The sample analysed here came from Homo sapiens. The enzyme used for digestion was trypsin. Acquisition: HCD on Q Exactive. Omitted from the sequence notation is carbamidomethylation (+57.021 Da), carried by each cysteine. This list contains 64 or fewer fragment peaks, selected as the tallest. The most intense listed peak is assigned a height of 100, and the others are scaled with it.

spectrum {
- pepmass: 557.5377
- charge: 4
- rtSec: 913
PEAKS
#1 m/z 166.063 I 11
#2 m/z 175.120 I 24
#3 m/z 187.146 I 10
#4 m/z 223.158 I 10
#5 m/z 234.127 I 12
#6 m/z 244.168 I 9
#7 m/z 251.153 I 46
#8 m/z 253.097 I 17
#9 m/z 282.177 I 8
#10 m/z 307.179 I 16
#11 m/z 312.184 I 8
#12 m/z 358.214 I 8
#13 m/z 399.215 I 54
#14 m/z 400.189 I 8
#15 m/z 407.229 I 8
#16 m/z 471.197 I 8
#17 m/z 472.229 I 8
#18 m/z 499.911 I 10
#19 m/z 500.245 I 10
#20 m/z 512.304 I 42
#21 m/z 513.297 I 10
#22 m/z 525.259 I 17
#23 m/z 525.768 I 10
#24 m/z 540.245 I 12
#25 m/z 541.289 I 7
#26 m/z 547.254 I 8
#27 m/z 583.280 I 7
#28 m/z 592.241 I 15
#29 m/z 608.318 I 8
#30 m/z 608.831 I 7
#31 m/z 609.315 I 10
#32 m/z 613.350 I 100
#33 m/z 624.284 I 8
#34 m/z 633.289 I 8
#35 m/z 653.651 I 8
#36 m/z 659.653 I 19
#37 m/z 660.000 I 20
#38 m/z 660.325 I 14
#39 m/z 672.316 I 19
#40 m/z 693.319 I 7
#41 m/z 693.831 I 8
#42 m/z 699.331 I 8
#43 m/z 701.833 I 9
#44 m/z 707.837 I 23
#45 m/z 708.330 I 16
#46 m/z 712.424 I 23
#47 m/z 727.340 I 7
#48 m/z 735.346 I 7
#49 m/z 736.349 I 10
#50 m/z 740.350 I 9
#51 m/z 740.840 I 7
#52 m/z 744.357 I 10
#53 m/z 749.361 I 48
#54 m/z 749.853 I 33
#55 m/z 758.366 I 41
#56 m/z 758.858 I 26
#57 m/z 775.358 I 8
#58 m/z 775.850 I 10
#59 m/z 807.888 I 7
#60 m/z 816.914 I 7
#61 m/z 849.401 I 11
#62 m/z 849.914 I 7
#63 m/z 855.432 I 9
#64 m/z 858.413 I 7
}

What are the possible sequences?
LHTDGAHERPGGDATVTISHR
Confidence in the match: very strong

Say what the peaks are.
* 613.350 = y(5)
* 399.215 = y(3)
* 749.361 = b(15)-H2O++
* 251.153 = b(2)
* 512.304 = y(4)
* 758.366 = b(15)++
* 749.853 = b(15)-NH3++
* 175.120 = y(1)
* 707.837 = b(14)++
* 712.424 = y(6)
* 672.316 = b(13)++
* 659.653 = y(19)+++
* 307.179 = y(5)++
* 849.401 = b(17)-H2O++
* 500.245 = b(9)-H2O++
* 223.158 = a(2)
* 699.331 = b(14)-NH3++
* 312.184 = y(2)
* 407.229 = y(7)++
* 472.229 = b(14)+++
* 849.914 = b(17)-NH3++
* 807.888 = b(16)++
* 858.413 = b(17)++
* 816.914 = y(15)++

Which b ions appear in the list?
b2, b13, b14, b15, b16 and b17.

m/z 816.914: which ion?
The signal at m/z 816.914 is annotated y(15)++: the last 15 residues (HERPGGDATVTISHR), charge 2+.

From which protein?
Bifunctional methylenetetrahydrofolate dehydrogenase/cyclohydrolase, mitochondrial (MTHFD2, P13995), residues 213 to 233.

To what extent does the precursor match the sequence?
Error in ppm: +14.7 (calculated m/z 557.5295).